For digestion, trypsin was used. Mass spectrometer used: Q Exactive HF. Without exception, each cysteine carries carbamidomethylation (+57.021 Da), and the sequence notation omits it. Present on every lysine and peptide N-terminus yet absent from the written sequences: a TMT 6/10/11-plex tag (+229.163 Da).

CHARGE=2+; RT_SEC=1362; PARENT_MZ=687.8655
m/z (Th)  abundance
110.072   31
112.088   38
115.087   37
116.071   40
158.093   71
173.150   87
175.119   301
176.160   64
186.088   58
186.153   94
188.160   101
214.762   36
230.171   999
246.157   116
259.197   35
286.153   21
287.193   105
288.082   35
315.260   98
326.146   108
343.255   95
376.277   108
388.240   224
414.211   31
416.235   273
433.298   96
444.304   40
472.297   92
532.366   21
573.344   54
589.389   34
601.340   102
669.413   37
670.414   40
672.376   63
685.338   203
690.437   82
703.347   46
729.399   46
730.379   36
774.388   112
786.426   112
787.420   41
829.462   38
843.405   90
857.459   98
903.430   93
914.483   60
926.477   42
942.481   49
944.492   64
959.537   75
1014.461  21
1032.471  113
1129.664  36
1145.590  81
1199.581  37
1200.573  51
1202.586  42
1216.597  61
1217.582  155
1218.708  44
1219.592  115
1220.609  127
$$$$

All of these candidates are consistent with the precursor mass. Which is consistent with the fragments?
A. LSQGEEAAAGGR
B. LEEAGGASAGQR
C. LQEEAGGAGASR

LEEAGGASAGQR, labeled B.

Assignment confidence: 99%
Explained peaks: 112.088 is Imm-R-NH3; 158.093 is y1-NH3; 175.119 is y1; 186.088 is int. AGG; 230.171 is whole tag; 286.153 is y2-NH3; 315.260 is a1; 343.255 is b1; 414.211 is y4-NH3; 444.304 is a2; 472.297 is b2; 573.344 is a3; 601.340 is b3; 672.376 is b4; 685.338 is y8-H2O; 703.347 is y8; 729.399 is b5; 774.388 is y9; 786.426 is b6; 829.462 is a7; 857.459 is b7; 903.430 is y10; 926.477 is b8-H2O; 944.492 is b8; 1014.461 is y11-H2O; 1032.471 is y11